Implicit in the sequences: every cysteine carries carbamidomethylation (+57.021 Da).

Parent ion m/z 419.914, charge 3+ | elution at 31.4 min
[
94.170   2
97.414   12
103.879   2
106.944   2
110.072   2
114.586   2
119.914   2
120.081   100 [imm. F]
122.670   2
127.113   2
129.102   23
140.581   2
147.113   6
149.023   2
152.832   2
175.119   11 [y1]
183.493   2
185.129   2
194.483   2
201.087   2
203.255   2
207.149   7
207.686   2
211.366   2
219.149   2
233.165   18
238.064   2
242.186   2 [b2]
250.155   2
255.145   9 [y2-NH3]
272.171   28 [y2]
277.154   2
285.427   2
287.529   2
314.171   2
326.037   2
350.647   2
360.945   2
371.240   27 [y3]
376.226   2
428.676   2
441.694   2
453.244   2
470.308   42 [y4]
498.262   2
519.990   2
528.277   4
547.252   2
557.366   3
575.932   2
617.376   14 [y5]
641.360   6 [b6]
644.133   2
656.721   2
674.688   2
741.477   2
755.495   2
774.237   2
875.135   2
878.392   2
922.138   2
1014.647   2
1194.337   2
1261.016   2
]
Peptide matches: {"IKQGDVFVVPR": "99%"}
Calculated mass: 1256.7241 Da
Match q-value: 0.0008
Neutral mass: 1256.720 Da

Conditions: This one is from Glycine max. The study sought target peptides for detecting soy protein in foods such as a cookie matrix using parallel reaction monitoring. Soy ingredients were extracted and digested and analysed by data-dependent discovery LC-MS/MS to find candidate peptides. Soy ingredients extracted in 50 mM Tris-HCl pH 8.6 with 6 M urea, 20 mM DTT, 1% PVPP; in-solution trypsin digestion, C18 spin column cleanup; LC-MS/MS top 10 data-dependent acquisition on Q Exactive Plus Orbitrap. The sample: material: seed (soy ingredient); extract: Tris-HCl urea DTT PVPP buffer, tryptic digest. Digestion was done with trypsin. Method used for fragmentation: HCD.